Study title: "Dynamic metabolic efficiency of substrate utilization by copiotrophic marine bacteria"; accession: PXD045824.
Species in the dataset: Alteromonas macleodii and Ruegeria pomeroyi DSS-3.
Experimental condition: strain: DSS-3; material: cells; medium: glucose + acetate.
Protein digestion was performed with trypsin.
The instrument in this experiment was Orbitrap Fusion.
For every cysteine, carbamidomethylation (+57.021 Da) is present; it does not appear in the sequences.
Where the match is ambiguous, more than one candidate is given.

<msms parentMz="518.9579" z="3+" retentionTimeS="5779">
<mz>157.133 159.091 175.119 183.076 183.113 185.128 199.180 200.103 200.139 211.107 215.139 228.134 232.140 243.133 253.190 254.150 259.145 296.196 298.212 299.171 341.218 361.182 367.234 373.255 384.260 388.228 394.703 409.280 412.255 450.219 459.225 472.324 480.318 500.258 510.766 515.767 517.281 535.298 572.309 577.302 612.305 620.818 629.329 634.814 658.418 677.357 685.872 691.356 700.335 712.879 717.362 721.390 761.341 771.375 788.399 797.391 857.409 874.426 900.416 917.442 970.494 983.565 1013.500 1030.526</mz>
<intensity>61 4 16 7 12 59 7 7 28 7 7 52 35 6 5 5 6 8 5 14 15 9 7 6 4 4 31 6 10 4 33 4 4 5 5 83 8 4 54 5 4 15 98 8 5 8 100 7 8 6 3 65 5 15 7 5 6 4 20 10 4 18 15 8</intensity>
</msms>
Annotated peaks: a2 157.133 | y1 175.119 | b2 185.128 | internal-LN-CO 200.139 | internal-IE-CO 215.139 | internal-LN 228.134 | y2 232.140 | internal-IE 243.133 | y4++ 259.145 | b3 298.212 | internal-ALN 299.171 | internal-LNI 341.218 | y3 361.182 | a4 384.260 | y7++ 394.703 | b4 412.255 | y8-H2O++ 450.219 | y8++ 459.225 | y4-NH3 500.258 | y9++ 515.767 | y4 517.281 | y10++ 572.309 | y11-NH3++ 620.818 | y11++ 629.329 | y12-NH3++ 677.357 | y12++ 685.872 | y6-NH3 700.335 | y13-NH3++ 712.879 | y6 717.362 | y13++ 721.390 | y7-NH3 771.375 | y7 788.399 | y8-NH3 900.416 | y8 917.442 | y9-NH3 1013.500 | y9 1030.526
Suggested sequence: LALNIIEAAEREGR, 0.99
Calculated mass: 1553.8526 Da; Backbone bonds with an ion: 12 of 13; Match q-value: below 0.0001; Species: Ruegeria pomeroyi; Observed mass: 1553.852 Da